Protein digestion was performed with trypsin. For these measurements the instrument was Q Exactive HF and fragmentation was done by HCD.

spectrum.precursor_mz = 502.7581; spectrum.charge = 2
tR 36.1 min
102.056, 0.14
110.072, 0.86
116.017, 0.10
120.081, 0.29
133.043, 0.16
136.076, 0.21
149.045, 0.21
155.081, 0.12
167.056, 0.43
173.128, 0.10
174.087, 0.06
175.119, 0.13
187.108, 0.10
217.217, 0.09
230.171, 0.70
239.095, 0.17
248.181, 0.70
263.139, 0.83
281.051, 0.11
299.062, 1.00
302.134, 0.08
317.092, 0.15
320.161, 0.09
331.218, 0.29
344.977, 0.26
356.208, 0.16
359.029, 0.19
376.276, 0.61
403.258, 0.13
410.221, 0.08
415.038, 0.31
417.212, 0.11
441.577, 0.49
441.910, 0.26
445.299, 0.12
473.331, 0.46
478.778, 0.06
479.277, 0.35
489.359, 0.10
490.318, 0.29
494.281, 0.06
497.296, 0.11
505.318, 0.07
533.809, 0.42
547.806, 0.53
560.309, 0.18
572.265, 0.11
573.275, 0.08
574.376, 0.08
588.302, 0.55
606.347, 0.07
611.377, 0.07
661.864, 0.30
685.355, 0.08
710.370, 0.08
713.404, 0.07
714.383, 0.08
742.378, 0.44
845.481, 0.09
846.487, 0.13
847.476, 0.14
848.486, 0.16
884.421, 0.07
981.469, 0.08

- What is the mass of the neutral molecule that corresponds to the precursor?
  1003.502 Da, where the mass equals 2 times (m/z − 1.00728).

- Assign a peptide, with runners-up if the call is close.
  (+229.16)-TPC(+57.02)PGPF - 90%

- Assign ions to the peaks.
  120.081	imm. F
133.043	imm. C(cam)
230.171	cleaved tag
263.139	y2
320.161	y3
331.218	b1
417.212	y4
560.309	a3
588.302	b3
685.355	b4
714.383	a5
742.378	b5

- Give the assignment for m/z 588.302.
  The ion observed at m/z 588.302 is b3. It represents the first 3 residues (TPC), charge 1+.

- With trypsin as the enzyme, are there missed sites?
  Missed sites: 0.

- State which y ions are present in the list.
  y2, y3 and y4.

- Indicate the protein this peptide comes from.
  Propionate--CoA ligase (Acss2, A0A8I6GJ11), residues 87 to 93.